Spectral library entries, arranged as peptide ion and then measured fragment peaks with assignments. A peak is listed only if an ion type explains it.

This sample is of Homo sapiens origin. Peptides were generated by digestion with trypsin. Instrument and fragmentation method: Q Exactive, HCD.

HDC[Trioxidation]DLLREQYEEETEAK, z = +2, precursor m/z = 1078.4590
[
	(110.071 15) immonium H
	(129.102 12) y1-H2O
	(147.112 12) y1
	(218.150 32) y2
	(253.093 38) b2
	(329.181 10) y3-H2O
	(347.192 8) y3
	(448.240 27) y4
	(519.113 100) b4
	(577.281 21) y5
	(604.203 19) a5
	(632.196 28) b5
	(706.320 46) y6
	(745.280 10) b6
	(762.861 22) y12++
	(819.402 27) y13++
	(835.362 19) y7
	(876.916 25) y14++
	(901.381 33) b7
	(952.414 17) y15++
	(998.429 26) y8
	(1030.422 17) b8
	(1069.447 28) p-H2O++
	(1126.481 9) y9
	(1158.482 26) b9
	(1237.523 6) y10-H2O
	(1255.529 22) y10
	(1321.548 15) b10
	(1411.630 42) y11
	(1450.584 14) b11
	(1524.717 21) y12
	(1579.626 9) b12
	(1637.801 21) y13
	(1708.667 8) b13
	(1903.815 17) y15
]
Certainty: 0.90

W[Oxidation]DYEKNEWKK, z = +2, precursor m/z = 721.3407
[
	(102.055 13) immonium E
	(129.102 100) y1-H2O
	(130.086 18) y1-NH3
	(136.075 17) immonium Y
	(147.113 29) y1
	(159.092 14) immonium W
	(175.087 36) a1
	(275.207 22) y2
	(290.113 16) a2
	(300.098 31) b2-H2O
	(318.108 38) b2
	(461.286 16) y3
	(562.790 19) y8++
	(592.203 14) b4-H2O
	(620.304 11) y9++
	(639.281 20) b9-H2O++
	(648.286 10) b9++
	(704.373 14) y5
	(712.333 94) p-H2O++
	(832.464 23) y6
	(961.507 24) y7
	(963.383 19) b7-H2O
	(1124.570 37) y8
	(1149.466 12) b8-H2O
	(1239.595 23) y9
]
Certainty: 0.90